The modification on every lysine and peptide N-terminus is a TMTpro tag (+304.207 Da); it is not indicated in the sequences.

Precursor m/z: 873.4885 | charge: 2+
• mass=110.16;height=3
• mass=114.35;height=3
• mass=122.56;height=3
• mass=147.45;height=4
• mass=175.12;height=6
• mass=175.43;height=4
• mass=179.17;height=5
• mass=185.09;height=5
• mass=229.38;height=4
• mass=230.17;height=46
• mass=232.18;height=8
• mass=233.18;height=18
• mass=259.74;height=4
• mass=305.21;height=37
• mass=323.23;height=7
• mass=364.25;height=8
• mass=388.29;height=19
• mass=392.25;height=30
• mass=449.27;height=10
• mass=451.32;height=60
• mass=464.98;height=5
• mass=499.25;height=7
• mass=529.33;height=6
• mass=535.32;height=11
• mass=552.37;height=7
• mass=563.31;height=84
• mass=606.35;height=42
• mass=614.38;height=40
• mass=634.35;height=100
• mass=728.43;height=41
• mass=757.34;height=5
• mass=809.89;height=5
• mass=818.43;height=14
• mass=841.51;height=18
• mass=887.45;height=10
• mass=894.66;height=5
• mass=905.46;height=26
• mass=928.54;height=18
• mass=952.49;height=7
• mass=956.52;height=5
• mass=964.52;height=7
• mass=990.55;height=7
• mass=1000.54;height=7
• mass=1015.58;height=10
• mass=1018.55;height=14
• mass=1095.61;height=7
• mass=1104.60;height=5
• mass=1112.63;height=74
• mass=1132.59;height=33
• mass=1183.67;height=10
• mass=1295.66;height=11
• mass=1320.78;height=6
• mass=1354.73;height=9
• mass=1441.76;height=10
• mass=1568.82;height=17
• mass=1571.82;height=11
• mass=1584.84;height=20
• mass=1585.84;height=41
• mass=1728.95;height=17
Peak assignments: 451.32 y1 +K; 614.38 y2 +Y; 728.43 y3 +N; 841.51 y4 +L; 928.54 y5 +S; 1015.58 y6 +S; 1112.63 y7 +P; 1183.67 y8 +A; 1354.73 y10 +GN; 392.25 b1 +S; 449.27 b2 +G; 563.31 b3 +N; 634.35 b4 +A; 818.43 b6 +PS; 905.46 b7 +S; 1018.55 b8 +L; 1132.59 b9 +N; 1295.66 b10 +Y; 887.45 b7-H2O; 1000.54 b8-H2O; 364.25 a1; 535.32 a3; 606.35 a4; 990.55 a8; 1104.60 a9; 185.09 internal PS; 499.25 internal PSSLN; 305.21 intact tag
Best match: SGNAPSSLNYK
How sure: 99%
Modified residues: only the fixed ones | Molecular formula: C64[13C]14H126N16[15N]4O24 | Monoisotopic mass: 1744.9605 Da | Mass error: +1.1 ppm | Bonds covered: 10 of 10 | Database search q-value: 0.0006 | Source protein: Sucrase-isomaltase, intestinal (Mgam, A0A571BF69) | Species: Mus musculus | Observed mass: 1744.962 Da | Specificity: one end was not made by the enzyme

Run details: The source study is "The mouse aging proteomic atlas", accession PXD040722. The analysed material came from Mus musculus. Tissue pulverised in liquid nitrogen; whole-tissue lysate in Laemmli buffer or low-soluble fraction after SDS/water washes; S-Trap trypsin digestion, TMT16plex labelling, high-pH RP fractionation; nano-LC C18 on Orbitrap Fusion Lumos, positive DDA. The sample: strain: C57BL/6J; genotype: wild type; mixed in run: ages 6, 15, 24 and 30 months. Digestion was done with trypsin. Tandem mass spectra were obtained on Orbitrap Fusion Lumos.